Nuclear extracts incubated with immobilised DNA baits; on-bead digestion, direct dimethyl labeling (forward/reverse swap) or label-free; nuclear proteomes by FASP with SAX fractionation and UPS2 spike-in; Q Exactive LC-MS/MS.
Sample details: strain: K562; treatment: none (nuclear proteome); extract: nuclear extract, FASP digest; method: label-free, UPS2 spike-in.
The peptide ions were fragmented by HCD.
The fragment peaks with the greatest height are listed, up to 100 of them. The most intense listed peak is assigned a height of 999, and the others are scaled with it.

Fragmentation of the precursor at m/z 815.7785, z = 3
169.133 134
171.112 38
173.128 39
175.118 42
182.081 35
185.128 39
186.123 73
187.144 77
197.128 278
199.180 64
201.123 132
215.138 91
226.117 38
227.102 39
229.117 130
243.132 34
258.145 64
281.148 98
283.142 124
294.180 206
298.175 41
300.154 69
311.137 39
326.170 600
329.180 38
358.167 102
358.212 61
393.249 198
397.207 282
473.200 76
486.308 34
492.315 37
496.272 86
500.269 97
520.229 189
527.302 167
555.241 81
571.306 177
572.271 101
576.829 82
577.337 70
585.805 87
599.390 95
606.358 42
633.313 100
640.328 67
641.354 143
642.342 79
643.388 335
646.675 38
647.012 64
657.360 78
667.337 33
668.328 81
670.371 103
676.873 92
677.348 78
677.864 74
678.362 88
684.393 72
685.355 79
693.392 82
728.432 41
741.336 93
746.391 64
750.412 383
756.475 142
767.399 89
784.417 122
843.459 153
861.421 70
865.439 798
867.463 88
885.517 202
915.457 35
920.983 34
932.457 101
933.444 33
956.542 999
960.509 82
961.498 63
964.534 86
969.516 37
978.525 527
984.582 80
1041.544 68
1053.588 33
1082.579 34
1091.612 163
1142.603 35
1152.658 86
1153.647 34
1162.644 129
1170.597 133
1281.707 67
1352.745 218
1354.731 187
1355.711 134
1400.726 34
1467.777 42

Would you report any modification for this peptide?
None to report.

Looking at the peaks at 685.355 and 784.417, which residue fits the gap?
The match is valine (V): gap 99.062, residue mass 99.068.

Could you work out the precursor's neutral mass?
2444.314 Da; that is (m/z − 1.00728) times 3.

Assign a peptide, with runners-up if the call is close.
LTENNIVKEELALLDGSNVVFK [0.99]

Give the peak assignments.
185.128 internal-LA | 187.144 a2 | 197.128 y3²⁺ | 201.123 internal-LD-CO | 215.138 b2 | 229.117 internal-LD | 243.132 internal-EL | 258.145 internal-KE | 294.180 y2 | 326.170 b3-H2O | 393.249 y3 | 492.315 y4 | 500.269 internal-KEEL | 555.241 b5-NH3 | 572.271 b5 | 585.805 b10²⁺ | 606.358 y5 | 642.342 b11²⁺ | 667.337 b6-H2O | 668.328 b6-NH3 | 677.864 b12²⁺ | 678.362 b12²⁺+i | 685.355 b6 | 693.392 y6 | 750.412 y7 | 767.399 y14²⁺ | 784.417 b7 | 865.439 y8 | 960.509 y9-H2O | 961.498 y9-NH3 | 978.525 y9 | 1041.544 b9 | 1091.612 y10 | 1142.603 a10 | 1162.644 y11 | 1170.597 b10 | 1354.731 b12

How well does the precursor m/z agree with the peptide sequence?
Compared with the calculated m/z (815.7794), the error amounts to -1.1 ppm.

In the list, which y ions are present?
y2, y3, y4, y5, y6, y7, y8, y9, y10, y11 and y14.

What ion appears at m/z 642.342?
m/z 642.342 corresponds to b11²⁺, i.e. the first 11 residues (LTENNIVKEEL), charge 2+.